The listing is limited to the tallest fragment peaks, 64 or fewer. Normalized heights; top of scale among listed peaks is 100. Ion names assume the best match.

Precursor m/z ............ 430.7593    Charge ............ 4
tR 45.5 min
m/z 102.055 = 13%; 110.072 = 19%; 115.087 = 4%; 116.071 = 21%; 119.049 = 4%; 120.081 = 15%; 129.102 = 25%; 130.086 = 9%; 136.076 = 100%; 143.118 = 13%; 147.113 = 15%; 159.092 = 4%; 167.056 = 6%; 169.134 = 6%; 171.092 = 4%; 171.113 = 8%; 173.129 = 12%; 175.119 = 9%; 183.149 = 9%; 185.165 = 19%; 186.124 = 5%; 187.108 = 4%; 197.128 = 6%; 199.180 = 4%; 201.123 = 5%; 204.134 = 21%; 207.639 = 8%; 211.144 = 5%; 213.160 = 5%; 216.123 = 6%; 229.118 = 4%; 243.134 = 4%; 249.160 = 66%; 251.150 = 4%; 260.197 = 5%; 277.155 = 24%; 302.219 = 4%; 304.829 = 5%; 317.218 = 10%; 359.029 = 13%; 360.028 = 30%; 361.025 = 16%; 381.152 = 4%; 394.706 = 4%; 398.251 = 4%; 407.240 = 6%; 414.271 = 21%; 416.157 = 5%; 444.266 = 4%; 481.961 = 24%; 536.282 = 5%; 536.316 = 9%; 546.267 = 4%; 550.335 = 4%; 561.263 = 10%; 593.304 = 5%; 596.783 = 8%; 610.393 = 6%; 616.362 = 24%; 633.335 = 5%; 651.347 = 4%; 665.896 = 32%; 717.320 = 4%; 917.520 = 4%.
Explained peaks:
110.072 → Imm-H
129.102 → y1-H2O
130.086 → y1-NH3
136.076 → Imm-Y
143.118 → internal IG-CO
147.113 → y1
169.134 → internal PV-CO
171.113 → internal IG
183.149 → internal PI-CO
185.165 → internal IV-CO
186.124 → y2-H2O
187.108 → y2-NH3
197.128 → internal PV
204.134 → y2
207.639 → y4^2
211.144 → internal PI
213.160 → internal IV
249.160 → a2
251.150 → internal HL
277.155 → b2
317.218 → y3
381.152 → internal DQH
414.271 → y4
444.266 → y12^3
481.961 → y13^3
536.316 → y14^3
550.335 → y10-NH3^2
610.393 → y6
616.362 → y11^2
665.896 → y12^2
Possible peptides:
- IYIVDQHLKPVPIGK (secure)
Modifications: none; Chemical formula: C82H134N20O20; Theoretical neutral mass: 1719.0083 Da; Precursor mass error: -0.1 ppm; Intensity explained: 67%; Organism: Bacillus subtilis; Neutral mass: 1719.008 Da; Order not shown by the fragments: D5-K9, P10-V11

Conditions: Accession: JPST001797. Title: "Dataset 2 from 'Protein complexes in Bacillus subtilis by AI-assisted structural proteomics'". The sample was prepared from Bacillus subtilis subsp. subtilis str. 168. The protease used was trypsin. Acquisition instrument: Q Exactive HF.